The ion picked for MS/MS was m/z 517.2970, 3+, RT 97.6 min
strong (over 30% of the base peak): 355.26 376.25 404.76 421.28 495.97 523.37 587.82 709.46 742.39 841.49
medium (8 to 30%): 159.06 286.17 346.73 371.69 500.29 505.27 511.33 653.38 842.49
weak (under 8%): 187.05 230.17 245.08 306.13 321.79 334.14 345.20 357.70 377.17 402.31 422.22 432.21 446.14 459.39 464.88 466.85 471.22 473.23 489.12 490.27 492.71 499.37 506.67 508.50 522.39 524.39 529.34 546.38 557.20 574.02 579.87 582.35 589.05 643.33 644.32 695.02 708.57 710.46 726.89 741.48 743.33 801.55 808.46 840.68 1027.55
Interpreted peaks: y1 +K(tmt) = 376.25, y2 +F = 523.37, y3 +W = 709.46, y3++ = 355.26, y4 +V = 808.46, y4++ = 404.76, b2 +(tmt)-GD = 402.31, b5 +SPG = 643.33, b6 +V = 742.39, b6++ = 371.69, b7 +V = 841.49, b7++ = 421.28, b8 +W = 1027.55, b9++ +F = 587.82, b3-H2O = 471.22, b8-H2O++ or y2-H2O = 505.27, precursor-H2O+++ = 511.33, imm W = 159.06, y1 13C = 377.17, y2 13C = 524.39, b5 13C = 644.32, y3 13C = 710.46, b6 13C = 743.33, b7 13C = 842.49
Proposed peptide: (tmt)-GDSPGVVWFK(tmt)
Posterior probability: 99%
PTMs: a TMT 6/10/11-plex tag on the N-terminus and a TMT 6/10/11-plex tag on K10
Calculated mass: 1548.8706 Da
Error: -0.9 ppm
Bonds covered: 6 of 9
Protein's organism: Homo sapiens
Measured neutral mass: 1548.869 Da
Order not shown by the fragments: G1-D2, S3-G5

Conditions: The specimen is from Homo sapiens. Sample conditions: fraction: 17. The proteins underwent trypsin digestion. Fragment spectra were generated by CID and measured on Orbitrap Fusion Lumos. Fragments were measured at unit resolution, so match them within 0.5 m/z.